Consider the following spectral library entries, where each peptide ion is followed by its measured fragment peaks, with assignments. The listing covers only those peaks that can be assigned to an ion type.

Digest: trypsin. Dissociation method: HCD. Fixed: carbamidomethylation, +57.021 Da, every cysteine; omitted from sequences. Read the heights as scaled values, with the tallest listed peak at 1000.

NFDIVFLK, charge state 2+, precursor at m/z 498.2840
120.08,1000 [Imm-F]
129.10,237 [y1-H2O]
130.09,177 [y1-NH3]
147.11,447 [y1]
201.12,74 [int DI-CO]
229.12,211 [int DI]
234.12,769 [a2]
260.20,247 [y2]
262.12,157 [b2]
328.19,196 [int DIV]
360.23,96 [int IVF]
376.19,79 [int FDI]
407.27,289 [y3]
475.26,91 [int FDIV]
506.33,256 [y4]
619.42,244 [y5]
734.45,339 [y6]
Reliability: 99%

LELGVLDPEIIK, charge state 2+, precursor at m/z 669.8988
143.12,112 [int LG-CO]
147.11,148 [y1]
171.11,140 [int LG]
215.14,822 [a2]
216.14,70 [a2 isotope]
227.10,99 [int PE]
243.13,920 [b2]
260.20,92 [y2]
270.18,193 [int LGV]
340.19,177 [int PEI]
342.13,80 [int DPE]
373.28,113 [y3]
399.23,78 [int ELGV]
413.24,61 [b4]
453.27,112 [int PEII]
455.21,122 [int LDPE]
484.32,63 [y4-H2O]
599.38,1000 [y5]
714.40,224 [y6]
827.49,508 [y7]
926.55,159 [y8]
983.59,505 [y9]
1096.68,282 [y10]
Reliability: 99%